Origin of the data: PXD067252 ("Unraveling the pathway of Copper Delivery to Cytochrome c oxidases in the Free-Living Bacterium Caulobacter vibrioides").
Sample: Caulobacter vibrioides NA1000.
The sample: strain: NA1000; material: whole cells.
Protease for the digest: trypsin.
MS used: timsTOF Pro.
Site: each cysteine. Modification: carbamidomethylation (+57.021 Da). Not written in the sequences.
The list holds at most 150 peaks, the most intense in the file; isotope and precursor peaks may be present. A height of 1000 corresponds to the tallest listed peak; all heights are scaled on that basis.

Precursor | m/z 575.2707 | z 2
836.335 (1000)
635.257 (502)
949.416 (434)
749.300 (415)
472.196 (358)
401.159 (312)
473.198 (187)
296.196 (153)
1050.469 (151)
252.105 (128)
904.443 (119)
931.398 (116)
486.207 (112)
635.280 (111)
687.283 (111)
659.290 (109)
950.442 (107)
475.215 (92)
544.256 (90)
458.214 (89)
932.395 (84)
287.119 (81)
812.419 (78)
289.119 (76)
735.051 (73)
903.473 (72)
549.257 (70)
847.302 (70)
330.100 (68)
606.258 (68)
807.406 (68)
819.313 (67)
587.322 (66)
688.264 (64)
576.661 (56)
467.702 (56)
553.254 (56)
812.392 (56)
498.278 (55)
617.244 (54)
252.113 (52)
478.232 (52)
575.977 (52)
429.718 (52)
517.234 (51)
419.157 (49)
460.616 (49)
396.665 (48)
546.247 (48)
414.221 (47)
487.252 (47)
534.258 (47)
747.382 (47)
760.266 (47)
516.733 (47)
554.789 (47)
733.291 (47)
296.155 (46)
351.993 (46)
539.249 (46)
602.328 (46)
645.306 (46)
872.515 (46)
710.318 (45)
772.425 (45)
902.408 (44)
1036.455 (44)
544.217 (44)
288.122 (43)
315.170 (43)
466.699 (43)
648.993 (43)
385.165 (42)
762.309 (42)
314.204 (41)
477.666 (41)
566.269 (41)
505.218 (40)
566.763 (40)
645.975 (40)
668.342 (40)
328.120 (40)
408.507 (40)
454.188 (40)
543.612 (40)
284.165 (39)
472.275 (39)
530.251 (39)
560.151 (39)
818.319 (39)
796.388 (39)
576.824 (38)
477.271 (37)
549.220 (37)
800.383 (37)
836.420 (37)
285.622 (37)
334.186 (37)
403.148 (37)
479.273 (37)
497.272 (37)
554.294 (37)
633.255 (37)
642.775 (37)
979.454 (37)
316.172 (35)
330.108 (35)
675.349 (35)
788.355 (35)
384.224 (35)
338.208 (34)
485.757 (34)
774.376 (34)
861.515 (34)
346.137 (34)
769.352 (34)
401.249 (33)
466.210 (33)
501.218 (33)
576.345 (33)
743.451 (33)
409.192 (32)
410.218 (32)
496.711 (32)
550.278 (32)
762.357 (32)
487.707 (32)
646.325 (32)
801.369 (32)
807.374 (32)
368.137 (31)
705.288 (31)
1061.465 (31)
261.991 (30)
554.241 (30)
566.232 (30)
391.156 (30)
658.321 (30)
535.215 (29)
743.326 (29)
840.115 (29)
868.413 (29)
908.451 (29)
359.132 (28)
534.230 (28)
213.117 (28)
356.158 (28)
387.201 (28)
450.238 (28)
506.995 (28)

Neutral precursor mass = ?
1148.527 Da, obtained as 2 × (m/z − 1.00728).

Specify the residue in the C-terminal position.
Methionine, symbol M.

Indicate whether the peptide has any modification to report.
No reportable modification.

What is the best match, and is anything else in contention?
VTLSNYAGGHM
How sure: 0.99
Close rivals: none

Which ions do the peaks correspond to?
[(287.119, "y2"), (296.196, "b3-H2O"), (314.204, "b3"), (401.159, "y4"), (466.210, "y9-H2O++"), (466.699, "y9-NH3++"), (472.196, "y5"), (473.198, "y5 13C"), (475.215, "y9++"), (478.232, "int LSNY"), (497.272, "b5-H2O"), (516.733, "y10-H2O++"), (517.234, "y10-NH3++"), (566.269, "parent-H2O++"), (566.763, "parent-NH3++"), (635.257, "y6"), (749.300, "y7"), (818.319, "y8-H2O"), (819.313, "y8-NH3"), (836.335, "y8"), (931.398, "y9-H2O"), (932.395, "y9-H2O 13C"), (949.416, "y9"), (1050.469, "y10")]

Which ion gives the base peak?
Ion: y8. m/z: 836.335. Corresponds to the last 8 residues (SNYAGGHM), charge 1+.

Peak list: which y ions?
y2, y4, y5, y6, y7, y8, y9 and y10.

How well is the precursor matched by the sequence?
Since the calculated m/z is 575.2715, the error works out to -1.4 ppm.

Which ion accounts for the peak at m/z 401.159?
m/z 401.159 is labelled y4, which refers to the last 4 residues (GGHM), charge 1+.